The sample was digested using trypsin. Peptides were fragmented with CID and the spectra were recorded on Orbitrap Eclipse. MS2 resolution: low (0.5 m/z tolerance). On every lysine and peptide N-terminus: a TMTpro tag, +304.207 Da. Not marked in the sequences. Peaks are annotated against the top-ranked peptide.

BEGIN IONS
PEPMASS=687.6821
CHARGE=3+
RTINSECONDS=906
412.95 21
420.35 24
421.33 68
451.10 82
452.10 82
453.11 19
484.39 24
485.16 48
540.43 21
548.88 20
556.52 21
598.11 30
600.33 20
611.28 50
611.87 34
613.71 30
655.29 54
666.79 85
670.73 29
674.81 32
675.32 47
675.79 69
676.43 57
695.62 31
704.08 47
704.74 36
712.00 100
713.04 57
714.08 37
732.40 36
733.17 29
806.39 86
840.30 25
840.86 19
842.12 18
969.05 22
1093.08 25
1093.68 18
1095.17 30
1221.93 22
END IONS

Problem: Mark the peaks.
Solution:
712.00 y4
451.10 y1
675.79 b8(2+)
713.04 y4 13C
655.29 y3
611.28 b7(2+)
485.16 y6(2+)
704.08 b9(2+)
732.40 b10(2+)
598.11 y2
613.71 y8(2+)
840.30 y5
548.88 y7(2+)

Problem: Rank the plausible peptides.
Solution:
#1 M[Oxidation]QQQEQQQGGM[Oxidation]K (almost certain)

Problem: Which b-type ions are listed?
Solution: b7, b8, b9 and b10.

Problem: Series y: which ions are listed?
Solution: y1, y2, y3, y4, y5, y6, y7 and y8.

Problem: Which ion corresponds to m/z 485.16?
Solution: At m/z 485.16: y6(2+), corresponding to the last 6 residues (QQGGMK), charge 2+.

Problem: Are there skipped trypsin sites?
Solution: No site was missed.